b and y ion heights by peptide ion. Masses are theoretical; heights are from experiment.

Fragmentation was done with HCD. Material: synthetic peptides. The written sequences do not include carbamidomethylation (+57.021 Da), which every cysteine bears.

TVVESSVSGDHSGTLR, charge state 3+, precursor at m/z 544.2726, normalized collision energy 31
```text
* 175.119,7.1 <y1>
* 201.123,75.5 <b2>
* 300.192,7.9 <b3>
* 335.685,3.0 <y6^2>
* 421.709,4.6 <y8^2>
* 446.272,4.8 <y4>
* 465.225,17.4 <y9^2>
* 514.760,15.6 <y10^2>
* 533.304,10.3 <y5>
* 558.276,22.8 <y11^2>
* 601.792,63.9 <y12^2>
* 603.298,2.0 <b6>
* 666.313,50.0 <y13^2>
* 670.363,11.9 <y6>
* 715.847,100.0 <y14^2>
* 785.390,4.3 <y7>
* 842.411,12.0 <y8>
* 929.444,30.7 <y9>
* 1028.512,4.0 <y10>
* 1115.544,3.1 <y11>
* 1202.576,7.3 <y12>
```

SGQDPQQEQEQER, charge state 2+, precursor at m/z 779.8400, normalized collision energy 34
```text
* 145.061,15.1 <b2>
* 175.119,16.1 <y1>
* 273.119,18.4 <b3>
* 304.162,11.1 <y2>
* 388.146,24.7 <b4>
* 432.220,20.3 <y3>
* 473.715,0.7 <y7^2>
* 485.199,2.6 <b5>
* 537.744,2.5 <y8^2>
* 561.263,20.1 <y4>
* 586.271,63.7 <y9^2>
* 613.258,5.3 <b6>
* 643.784,3.4 <y10^2>
* 689.321,33.2 <y5>
* 707.813,0.2 <y11^2>
* 741.316,3.5 <b7>
* 818.364,39.7 <y6>
* 870.359,1.6 <b8>
* 946.422,45.0 <y7>
* 998.417,0.9 <b9>
* 1074.481,15.2 <y8>
* 1171.534,100.0 <y9>
* 1286.561,15.3 <y10>
```

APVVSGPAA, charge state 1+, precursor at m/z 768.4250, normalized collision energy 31
```text
* 161.092,3.1 <y2>
* 169.097,41.5 <b2>
* 258.145,67.7 <y3>
* 268.166,100.0 <b3>
* 315.166,41.7 <y4>
* 367.234,55.4 <b4>
* 402.198,37.5 <y5>
* 454.266,33.9 <b5>
* 501.267,32.4 <y6>
* 511.287,31.8 <b6>
* 608.340,8.3 <b7>
* 679.377,16.8 <b8>
* 697.388,10.3 <y8>
```

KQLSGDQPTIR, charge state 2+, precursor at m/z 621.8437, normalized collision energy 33
```text
* 175.119,21.6 <y1>
* 257.161,18.3 <b2>
* 288.203,3.6 <y2>
* 370.245,17.1 <b3>
* 379.196,0.4 <b7^2>
* 389.251,2.1 <y3>
* 437.225,1.5 <y8^2>
* 457.277,3.5 <b4>
* 478.246,0.4 <b9^2>
* 486.303,29.2 <y4>
* 514.298,0.6 <b5>
* 557.796,3.0 <y10^2>
* 614.362,72.1 <y5>
* 629.325,10.7 <b6>
* 729.389,5.9 <y6>
* 757.384,4.4 <b7>
* 786.410,23.7 <y7>
* 873.442,75.5 <y8>
* 955.484,1.1 <b9>
* 986.527,100.0 <y9>
* 1068.568,0.9 <b10>
* 1114.585,37.7 <y10>
```